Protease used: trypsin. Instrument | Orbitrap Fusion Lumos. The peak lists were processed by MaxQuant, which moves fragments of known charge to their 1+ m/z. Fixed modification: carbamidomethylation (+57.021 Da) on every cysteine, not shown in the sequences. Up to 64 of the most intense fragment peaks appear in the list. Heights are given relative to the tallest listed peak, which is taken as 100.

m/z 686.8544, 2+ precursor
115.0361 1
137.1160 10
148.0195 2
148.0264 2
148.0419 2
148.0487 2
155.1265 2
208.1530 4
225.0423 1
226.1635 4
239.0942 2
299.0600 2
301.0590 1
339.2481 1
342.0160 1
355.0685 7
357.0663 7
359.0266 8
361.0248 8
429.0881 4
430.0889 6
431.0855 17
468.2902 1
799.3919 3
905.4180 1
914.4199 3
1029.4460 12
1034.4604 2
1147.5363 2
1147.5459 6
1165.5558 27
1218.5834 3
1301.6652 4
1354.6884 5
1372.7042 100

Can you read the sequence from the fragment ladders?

Neutral mass 1371.694 Da (precursor m/z 686.8544, 2+).

y series (read from the C-terminus; start 19.018, water plus a proton):
y1 155.1265: +136.1087 = K(+8.01)
y2 226.1635: +71.0370 = A
y3 339.2481: +113.0846 = L/I
y4 468.2902: +129.0421 = E
y(n) 799.3919: +331.1017 = an open gap
y(n) 914.4199: +115.0280 = D
y(n) 1029.4460: +115.0261 = D
y(n) 1165.5558: +136.1098 = K(+8.01)
y(n) 1301.6652: +136.1094 = K(+8.01)
MH+ exceeds the last y ion by 71.04, corresponding to A

b ions read from the N-terminal end; the starting point is a proton (1.007):
b(n) 208.1530: +207.1457 = an open gap
b(n) 905.4180: +697.2650 = an open gap
b(n) 1034.4604: +129.0424 = E
b(n) 1147.5459: +113.0855 = L/I
b(n) 1218.5834: +71.0375 = A
Between the last b ion and the whole peptide (MH+ - H2O): 136.11 = K(+8.01)

What the steps support is AK[+8.0142]K[+8.0142]DD[331.1017]ELAK[+8.0142]; they leave the rest open. Leu and Ile weigh the same, so both are written L.

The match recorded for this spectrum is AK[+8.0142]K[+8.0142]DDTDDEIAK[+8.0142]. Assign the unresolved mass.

Gap 331.1017 -> TDD (331.102)
Total: 1371.694 Da calculated, 1371.694 Da from the precursor.

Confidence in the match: near certain, 99%
Peak assignments:
mz,ion
137.1160,y_1-H2O+
155.1265,y_1+
208.1530,b_2+
226.1635,y_2+
339.2481,y_3+
468.2902,y_4+
799.3919,y_7+
905.4180,b_8+
914.4199,y_8+
1029.4460,y_9+
1034.4604,b_9+
1147.5459,b_10+
1165.5558,y_10+
1218.5834,b_11+
1301.6652,y_11+
1372.7042,precursor+